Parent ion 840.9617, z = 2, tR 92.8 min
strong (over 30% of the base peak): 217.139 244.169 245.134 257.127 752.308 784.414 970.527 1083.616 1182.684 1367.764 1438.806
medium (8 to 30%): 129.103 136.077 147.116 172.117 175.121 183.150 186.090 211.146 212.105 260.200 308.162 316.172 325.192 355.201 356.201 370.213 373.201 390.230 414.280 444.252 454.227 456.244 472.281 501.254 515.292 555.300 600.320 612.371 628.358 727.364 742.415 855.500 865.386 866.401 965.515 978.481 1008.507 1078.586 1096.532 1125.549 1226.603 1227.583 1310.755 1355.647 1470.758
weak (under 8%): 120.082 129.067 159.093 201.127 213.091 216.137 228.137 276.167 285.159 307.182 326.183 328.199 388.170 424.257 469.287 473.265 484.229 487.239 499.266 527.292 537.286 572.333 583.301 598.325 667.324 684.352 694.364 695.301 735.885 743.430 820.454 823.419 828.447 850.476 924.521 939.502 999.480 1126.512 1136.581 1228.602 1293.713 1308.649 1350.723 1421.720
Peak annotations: 147.116 y(1) +K, 260.200 y(2) +I, 472.281 y(4) +PD, 743.430 y(7) +SAL, 1470.758 y(13), 735.885 y(13)(2+), 784.414 y(14)(2+) +P, 211.146 b(2) +LP, 1096.532 b(10), 1421.720 b(13) +LPD, 129.103 y(1)-18, 970.527 y(9)-17, 727.364 y(13)-17(2+), 183.150 a(2)
Candidate: LPPEEQMISALPDIK (confidence 99%)
Mods: none; Chemical formula: C75H125N17O24S; Intensity explained: 18%; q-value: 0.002; Protein: Protein phosphatase 1G (PPM1G, O15355); Protein's organism: Homo sapiens; Measured neutral mass: 1679.909 Da; Termini: one end was not made by the enzyme; Order taken from the database: P3-I8, S9-A10, P12-D13

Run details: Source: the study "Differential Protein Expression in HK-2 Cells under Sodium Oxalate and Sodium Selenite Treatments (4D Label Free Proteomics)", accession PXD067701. Species of origin: Homo sapiens. The sample: strain: HK-2; material: cells. The proteins underwent trypsin digestion. MS instrument: Q Exactive | fragmentation: HCD.